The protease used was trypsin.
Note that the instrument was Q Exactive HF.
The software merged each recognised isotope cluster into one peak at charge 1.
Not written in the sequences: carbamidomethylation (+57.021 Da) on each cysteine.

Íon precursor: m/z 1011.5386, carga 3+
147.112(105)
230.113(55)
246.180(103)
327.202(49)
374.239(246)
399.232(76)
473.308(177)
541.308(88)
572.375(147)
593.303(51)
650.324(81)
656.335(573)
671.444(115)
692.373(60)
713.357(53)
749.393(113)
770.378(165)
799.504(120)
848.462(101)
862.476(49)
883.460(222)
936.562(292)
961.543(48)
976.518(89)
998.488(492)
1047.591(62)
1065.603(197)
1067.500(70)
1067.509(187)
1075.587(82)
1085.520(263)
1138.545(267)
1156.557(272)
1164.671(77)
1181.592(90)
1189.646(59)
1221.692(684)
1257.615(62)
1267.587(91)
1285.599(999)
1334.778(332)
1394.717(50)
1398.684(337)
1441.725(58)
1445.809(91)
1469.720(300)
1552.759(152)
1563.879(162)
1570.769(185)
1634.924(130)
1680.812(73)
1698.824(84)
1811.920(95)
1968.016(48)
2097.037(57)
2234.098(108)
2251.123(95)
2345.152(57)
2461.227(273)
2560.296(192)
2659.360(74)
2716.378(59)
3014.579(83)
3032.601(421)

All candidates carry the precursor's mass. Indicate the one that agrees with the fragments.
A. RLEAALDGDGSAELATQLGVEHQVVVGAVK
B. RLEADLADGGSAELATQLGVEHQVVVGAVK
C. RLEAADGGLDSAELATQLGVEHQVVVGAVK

Answer C: RLEAADGGLDSAELATQLGVEHQVVVGAVK.

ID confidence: 99%
Assignments: 147.112 -> y1+, 246.180 -> y2+, 374.239 -> y4+, 473.308 -> y5+, 572.375 -> y6+, 671.444 -> y7+, 799.504 -> y8+, 936.562 -> y9+, 1065.603 -> y10+, 1164.671 -> y11+, 1221.692 -> y12+, 1334.778 -> y13+, 1563.879 -> y15+, 1634.924 -> y16+, 399.232 -> b3+, 541.308 -> b5+, 656.335 -> b6+, 713.357 -> b7+, 770.378 -> b8+, 883.460 -> b9+, 998.488 -> b10+, 1085.520 -> b11+, 1156.557 -> b12+, 1285.599 -> b13+, 1398.684 -> b14+, 1469.720 -> b15+, 1570.769 -> b16+, 1698.824 -> b17+, 1811.920 -> b18+, 1968.016 -> b20+, 2097.037 -> b21+, 2234.098 -> b22+, 1181.592 -> b23++, 2461.227 -> b24+, 2560.296 -> b25+, 2659.360 -> b26+, 2716.378 -> b27+, 1047.591 -> y10-H2O+, 1445.809 -> y14-NH3+, 1067.509 -> b11-H2O+, 1138.545 -> b12-H2O+, 1267.587 -> b13-H2O+, 1552.759 -> b16-H2O+, 1680.812 -> b17-H2O+, 2345.152 -> b23-NH3+, 1441.725 -> a15+, 3032.601 -> p+, 230.113 -> internal TQ, 327.202 -> internal QVV